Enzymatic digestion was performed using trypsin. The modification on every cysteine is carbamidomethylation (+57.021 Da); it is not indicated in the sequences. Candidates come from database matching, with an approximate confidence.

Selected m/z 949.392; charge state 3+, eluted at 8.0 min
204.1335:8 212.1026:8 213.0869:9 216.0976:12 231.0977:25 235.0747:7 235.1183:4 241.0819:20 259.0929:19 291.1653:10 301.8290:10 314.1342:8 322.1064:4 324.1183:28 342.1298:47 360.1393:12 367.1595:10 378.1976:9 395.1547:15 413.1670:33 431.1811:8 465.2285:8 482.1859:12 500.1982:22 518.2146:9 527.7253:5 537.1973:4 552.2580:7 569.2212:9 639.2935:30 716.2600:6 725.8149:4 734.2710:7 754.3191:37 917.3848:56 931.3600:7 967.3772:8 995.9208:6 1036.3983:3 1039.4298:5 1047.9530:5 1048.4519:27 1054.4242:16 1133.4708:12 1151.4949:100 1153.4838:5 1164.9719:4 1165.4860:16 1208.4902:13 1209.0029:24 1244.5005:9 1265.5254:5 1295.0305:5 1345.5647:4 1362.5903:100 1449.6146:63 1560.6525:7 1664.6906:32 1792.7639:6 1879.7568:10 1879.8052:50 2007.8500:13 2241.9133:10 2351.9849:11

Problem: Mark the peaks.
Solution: y2 +GK (204.1335), y3 +S (291.1653), y4 +S (378.1976), y5 +S (465.2285), y6 +S (552.2580), y7 +S (639.2935), y8 +D (754.3191), y9 +Y (917.3848), y10 +H (1054.4242), y10(2+) (527.7253), y11 +P (1151.4949), y12 +N (1265.5254), y13 +P (1362.5903), y14 +S (1449.6146), y16 +SQ (1664.6906), y18 +SQ (1879.8052), y19 +Q (2007.8500), y20(2+) +S (1047.9530), y21 +M[+15.9949] (2241.9133), y22(2+) +S (1164.9719), y23(2+) +S (1208.4902), b2 +EE (259.0929), b3 +T (360.1393), b4 +A (431.1811), b5 +S (518.2146), b9 (967.3772), b17 (1792.7639), y11-H2O (1133.4708), y13-NH3 (1345.5647), y15-NH3 (1560.6525), y19-NH3(2+) (995.9208), y20-NH3(2+) (1039.4298), y23-CH4SO (2351.9849), b2-H2O (241.0819), b3-H2O (342.1298), b4-H2O (413.1670), b5-H2O (500.1982), b7-H2O (734.2710), b10-H2O (1036.3983), a2 (231.0977), internal PN (212.1026), internal SQ (216.0976), internal SM[+15.9949] (235.0747), internal PH (235.1183), internal SSM[+15.9949] (322.1064)

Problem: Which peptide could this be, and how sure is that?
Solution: EETASSM[+15.9949]SQSQSQSPNPHYDSSSSSGK (very strong)

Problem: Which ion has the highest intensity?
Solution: At m/z 1151.4949: y11, corresponding to the last 11 residues (PHYDSSSSSGK), charge 1+.

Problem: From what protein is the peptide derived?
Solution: Uncharacterized protein (SMACR_07978, A0A8S8ZTL5), residues 115 to 141.

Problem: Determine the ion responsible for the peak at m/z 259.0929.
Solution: Identity of m/z 259.0929: b2 - the first 2 residues (EE), charge 1+.

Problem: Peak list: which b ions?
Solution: b2, b3, b4, b5, b9 and b17.